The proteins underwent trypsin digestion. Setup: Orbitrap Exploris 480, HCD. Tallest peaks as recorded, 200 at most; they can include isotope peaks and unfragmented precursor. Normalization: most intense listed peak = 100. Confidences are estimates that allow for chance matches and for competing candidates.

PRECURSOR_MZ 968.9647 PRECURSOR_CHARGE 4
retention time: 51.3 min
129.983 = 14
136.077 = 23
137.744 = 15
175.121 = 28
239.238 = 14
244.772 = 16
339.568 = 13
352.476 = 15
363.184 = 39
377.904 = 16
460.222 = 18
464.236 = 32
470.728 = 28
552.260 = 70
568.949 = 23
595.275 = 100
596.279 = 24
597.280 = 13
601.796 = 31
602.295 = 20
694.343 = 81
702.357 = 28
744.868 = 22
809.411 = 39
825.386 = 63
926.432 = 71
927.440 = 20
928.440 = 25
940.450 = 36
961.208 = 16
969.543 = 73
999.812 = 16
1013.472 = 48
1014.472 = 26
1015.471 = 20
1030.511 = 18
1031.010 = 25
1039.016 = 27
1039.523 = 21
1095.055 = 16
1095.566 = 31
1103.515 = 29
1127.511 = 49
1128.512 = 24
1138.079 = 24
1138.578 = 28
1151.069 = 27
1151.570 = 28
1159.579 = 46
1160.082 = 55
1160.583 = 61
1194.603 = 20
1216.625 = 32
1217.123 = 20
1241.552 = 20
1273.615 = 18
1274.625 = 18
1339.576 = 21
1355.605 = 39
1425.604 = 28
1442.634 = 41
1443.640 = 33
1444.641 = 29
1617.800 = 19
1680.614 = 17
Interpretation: not identified